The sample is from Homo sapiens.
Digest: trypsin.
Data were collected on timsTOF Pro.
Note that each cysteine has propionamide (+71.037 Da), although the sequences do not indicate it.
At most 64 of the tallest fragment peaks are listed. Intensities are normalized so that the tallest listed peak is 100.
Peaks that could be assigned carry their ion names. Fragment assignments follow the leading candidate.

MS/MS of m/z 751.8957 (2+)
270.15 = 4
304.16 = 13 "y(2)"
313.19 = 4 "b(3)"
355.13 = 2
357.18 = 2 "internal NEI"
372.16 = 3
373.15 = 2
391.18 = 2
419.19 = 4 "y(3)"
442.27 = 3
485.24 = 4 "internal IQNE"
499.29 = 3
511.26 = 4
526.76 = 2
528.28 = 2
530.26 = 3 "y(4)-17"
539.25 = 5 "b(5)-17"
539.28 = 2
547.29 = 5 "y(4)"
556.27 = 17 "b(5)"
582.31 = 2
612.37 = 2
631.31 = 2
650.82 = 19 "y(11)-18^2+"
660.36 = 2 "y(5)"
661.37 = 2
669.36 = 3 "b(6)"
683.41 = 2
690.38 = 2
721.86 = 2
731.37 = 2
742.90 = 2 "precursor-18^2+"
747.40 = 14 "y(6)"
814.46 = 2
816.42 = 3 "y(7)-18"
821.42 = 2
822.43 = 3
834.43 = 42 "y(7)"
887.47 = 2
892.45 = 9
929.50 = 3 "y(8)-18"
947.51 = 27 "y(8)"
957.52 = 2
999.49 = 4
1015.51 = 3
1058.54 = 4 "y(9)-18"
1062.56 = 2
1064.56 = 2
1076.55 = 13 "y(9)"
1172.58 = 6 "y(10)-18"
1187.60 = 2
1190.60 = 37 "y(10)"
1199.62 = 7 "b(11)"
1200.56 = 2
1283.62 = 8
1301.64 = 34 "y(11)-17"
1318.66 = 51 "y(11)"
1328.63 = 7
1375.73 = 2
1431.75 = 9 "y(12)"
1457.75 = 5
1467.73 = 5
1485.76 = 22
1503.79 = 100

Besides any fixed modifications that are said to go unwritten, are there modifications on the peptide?
Negative.

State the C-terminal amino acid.
R, arginine.

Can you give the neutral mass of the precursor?
Evaluating 2 × (m/z − 1.00728) gives 1501.777 Da.

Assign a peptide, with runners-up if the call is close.
AIQNEISSLKDER
Match confidence: 99%
Also possible: none in contention

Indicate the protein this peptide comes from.
Isoform 8 of Plectin (PLEC, Q15149-8), residues 6 to 18.